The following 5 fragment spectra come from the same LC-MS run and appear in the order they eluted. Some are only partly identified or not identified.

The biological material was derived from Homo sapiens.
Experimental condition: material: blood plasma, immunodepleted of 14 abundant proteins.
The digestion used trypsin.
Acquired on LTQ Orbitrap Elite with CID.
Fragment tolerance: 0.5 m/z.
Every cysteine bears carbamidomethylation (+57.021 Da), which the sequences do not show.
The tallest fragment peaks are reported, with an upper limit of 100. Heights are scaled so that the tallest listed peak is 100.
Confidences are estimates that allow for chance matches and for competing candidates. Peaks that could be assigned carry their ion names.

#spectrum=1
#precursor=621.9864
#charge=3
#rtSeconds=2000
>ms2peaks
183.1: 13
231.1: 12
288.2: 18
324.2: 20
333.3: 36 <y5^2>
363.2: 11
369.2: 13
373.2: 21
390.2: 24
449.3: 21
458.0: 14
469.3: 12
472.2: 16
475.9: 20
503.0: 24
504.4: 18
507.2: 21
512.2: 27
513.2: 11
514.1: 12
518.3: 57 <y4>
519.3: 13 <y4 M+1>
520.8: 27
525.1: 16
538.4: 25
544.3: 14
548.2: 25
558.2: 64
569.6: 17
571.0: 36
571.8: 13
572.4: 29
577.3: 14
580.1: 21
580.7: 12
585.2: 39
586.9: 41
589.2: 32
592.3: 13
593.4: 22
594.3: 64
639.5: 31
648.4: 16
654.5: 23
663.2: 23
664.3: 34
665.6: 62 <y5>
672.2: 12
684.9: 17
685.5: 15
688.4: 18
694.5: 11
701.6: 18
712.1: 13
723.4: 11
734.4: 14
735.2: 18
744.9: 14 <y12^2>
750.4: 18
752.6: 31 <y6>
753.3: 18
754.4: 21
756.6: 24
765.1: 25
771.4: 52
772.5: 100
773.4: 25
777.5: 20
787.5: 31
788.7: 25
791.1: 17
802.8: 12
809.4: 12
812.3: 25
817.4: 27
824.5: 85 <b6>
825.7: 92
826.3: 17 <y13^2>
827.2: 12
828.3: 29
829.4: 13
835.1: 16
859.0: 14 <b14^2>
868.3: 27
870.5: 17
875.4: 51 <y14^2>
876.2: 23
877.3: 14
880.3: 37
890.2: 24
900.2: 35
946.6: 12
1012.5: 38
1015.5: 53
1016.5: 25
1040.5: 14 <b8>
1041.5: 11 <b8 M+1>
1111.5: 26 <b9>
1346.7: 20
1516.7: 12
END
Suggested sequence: LVYREYTDASFTNRK picked at isotope +1 (confidence 90%)
Cleavages seen: 9 of 14 | Order taken from the database: R4-Y6, T7-D8, T12-R14

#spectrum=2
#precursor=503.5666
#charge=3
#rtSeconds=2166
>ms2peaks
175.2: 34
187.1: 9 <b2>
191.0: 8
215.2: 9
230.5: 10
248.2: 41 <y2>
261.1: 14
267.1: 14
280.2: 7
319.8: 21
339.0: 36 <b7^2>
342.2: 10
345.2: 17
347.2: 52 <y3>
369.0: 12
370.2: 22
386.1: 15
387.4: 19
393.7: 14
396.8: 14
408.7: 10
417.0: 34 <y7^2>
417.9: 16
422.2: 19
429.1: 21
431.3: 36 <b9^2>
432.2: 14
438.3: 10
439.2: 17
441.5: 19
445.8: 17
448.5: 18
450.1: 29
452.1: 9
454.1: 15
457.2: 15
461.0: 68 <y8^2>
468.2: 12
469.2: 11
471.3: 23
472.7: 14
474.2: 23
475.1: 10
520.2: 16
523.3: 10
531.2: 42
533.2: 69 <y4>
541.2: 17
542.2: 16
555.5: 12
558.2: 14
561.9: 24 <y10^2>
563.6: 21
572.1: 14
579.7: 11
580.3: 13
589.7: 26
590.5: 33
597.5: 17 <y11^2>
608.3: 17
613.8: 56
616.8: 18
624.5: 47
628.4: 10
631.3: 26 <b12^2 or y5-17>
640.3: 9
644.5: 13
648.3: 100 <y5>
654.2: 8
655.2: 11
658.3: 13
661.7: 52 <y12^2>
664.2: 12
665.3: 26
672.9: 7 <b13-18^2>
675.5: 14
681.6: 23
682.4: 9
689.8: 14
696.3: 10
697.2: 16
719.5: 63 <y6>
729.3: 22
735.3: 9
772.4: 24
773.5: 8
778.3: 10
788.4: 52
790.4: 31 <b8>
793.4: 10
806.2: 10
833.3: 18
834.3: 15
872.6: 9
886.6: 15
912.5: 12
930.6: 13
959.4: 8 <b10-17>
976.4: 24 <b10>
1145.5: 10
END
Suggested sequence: VSEADSSNADWVTK (confidence 99%)
Cleavages seen: 10 of 13 | Protein's organism: Homo sapiens | Order taken from the database: V1-S2, D5-S6, T13-K14

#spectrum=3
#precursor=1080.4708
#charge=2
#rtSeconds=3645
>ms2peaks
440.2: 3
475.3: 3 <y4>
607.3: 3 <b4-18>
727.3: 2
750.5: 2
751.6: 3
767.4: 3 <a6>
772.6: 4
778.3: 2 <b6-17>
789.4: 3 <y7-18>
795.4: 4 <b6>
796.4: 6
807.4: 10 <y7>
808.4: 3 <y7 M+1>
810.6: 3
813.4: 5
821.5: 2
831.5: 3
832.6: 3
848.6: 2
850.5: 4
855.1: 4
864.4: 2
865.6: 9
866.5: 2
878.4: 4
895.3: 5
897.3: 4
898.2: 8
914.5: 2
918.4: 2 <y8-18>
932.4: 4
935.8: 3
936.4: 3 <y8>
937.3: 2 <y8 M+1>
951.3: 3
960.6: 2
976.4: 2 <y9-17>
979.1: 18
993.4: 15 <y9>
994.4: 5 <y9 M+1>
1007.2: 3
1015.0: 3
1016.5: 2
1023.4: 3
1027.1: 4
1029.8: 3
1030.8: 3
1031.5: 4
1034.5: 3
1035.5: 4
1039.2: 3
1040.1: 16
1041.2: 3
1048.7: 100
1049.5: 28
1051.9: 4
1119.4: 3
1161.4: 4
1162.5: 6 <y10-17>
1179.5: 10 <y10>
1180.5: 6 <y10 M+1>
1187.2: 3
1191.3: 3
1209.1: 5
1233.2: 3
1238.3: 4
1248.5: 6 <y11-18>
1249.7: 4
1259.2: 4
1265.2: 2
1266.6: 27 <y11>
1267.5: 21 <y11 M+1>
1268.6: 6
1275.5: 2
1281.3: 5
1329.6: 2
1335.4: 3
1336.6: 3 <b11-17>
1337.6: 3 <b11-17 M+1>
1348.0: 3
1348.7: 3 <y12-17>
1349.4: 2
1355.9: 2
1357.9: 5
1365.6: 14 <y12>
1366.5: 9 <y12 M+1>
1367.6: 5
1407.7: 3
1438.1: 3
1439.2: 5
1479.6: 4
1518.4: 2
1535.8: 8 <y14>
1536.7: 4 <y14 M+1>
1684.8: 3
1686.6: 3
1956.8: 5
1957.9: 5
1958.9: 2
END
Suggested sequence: WYQM[Oxidation]GIVSWGEGCDRDGK (confidence 90%); or W[Oxidation]YQMGIVSWGEGCDRDGK (confidence 5%)
Same sequence; the site is what is uncertain.
Cleavages seen: 8 of 17 | Order taken from the database: W1-M4, G5-I6, G12-D14, R15-K18

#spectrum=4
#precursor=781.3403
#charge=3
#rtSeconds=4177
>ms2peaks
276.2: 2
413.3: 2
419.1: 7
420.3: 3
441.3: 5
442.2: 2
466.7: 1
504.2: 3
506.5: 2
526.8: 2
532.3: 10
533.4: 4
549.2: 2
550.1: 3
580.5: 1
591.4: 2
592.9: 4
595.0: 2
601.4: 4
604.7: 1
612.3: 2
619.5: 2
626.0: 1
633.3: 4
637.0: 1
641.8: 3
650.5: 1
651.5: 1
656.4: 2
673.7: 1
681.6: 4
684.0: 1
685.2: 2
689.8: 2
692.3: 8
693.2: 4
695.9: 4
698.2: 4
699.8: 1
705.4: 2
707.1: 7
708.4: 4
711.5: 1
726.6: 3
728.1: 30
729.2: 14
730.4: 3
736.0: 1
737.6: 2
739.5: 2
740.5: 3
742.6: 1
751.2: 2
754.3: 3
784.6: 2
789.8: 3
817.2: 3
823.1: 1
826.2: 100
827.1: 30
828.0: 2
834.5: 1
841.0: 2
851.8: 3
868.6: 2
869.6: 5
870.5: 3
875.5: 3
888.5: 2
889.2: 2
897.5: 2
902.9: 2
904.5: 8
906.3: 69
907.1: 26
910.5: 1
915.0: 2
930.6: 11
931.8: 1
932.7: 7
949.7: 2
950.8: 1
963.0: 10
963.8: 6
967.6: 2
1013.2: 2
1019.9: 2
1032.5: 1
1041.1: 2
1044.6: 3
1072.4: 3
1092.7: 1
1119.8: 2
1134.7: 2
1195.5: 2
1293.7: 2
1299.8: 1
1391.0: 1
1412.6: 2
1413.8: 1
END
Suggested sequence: unidentified

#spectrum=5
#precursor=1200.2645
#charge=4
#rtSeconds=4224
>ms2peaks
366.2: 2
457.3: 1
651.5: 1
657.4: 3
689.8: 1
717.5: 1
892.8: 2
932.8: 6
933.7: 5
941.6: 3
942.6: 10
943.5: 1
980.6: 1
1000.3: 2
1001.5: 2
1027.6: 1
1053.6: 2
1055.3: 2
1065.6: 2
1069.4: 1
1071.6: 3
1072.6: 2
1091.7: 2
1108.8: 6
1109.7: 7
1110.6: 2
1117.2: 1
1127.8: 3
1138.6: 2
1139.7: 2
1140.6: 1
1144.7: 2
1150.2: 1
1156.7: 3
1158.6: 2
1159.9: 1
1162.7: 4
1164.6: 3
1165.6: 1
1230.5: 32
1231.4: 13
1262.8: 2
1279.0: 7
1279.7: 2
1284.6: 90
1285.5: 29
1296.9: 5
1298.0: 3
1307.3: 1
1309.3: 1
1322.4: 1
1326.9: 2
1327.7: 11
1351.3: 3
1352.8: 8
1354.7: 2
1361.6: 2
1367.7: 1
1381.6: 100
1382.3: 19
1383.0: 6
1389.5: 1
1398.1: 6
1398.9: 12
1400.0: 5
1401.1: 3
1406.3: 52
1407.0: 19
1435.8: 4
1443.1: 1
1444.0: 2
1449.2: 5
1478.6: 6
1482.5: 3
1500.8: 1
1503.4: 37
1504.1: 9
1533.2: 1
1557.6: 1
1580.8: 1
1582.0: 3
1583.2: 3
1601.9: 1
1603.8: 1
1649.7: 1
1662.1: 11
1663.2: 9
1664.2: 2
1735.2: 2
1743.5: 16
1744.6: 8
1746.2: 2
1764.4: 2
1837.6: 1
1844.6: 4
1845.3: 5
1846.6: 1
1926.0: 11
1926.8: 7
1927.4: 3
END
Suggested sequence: no reliable match